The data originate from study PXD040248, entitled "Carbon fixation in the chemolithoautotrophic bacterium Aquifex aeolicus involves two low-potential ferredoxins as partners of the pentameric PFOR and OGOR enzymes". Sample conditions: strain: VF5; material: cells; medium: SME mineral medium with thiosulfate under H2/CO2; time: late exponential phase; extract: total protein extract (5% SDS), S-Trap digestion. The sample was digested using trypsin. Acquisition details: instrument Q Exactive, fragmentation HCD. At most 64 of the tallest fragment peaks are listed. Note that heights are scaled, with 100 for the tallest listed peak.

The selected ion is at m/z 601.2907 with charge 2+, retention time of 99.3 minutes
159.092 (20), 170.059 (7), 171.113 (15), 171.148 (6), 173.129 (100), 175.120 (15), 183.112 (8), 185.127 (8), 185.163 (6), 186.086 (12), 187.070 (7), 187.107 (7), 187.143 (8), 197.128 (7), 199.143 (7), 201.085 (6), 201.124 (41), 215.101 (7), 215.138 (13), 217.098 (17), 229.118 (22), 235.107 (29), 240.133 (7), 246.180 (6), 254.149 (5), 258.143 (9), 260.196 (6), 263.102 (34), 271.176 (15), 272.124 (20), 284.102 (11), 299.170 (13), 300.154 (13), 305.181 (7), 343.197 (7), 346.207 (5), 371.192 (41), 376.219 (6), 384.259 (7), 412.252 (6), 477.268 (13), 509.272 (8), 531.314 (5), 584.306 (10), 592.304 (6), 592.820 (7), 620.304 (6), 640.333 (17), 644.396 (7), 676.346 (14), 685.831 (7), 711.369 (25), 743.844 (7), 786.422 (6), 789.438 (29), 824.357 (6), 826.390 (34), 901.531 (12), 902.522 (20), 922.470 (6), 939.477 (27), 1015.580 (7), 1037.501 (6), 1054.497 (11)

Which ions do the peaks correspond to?
mz,ion
305.181,y3
376.219,y4
477.268,y5
640.333,y6
711.369,y7
826.390,y8
939.477,y9
1054.497,y10
263.102,b2
201.124,y2-17
235.107,a2
300.154,int. LDA

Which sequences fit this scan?
FDLDAYTASAK
Certainty: confident, 99%
Alternatives: none close
Probable co-eluting peptide: GGALILTEEGIK [z=2] - b3 186.086, y2 260.196, b4 299.170, b5 412.252, y6 676.346, y7 789.438, y8 902.522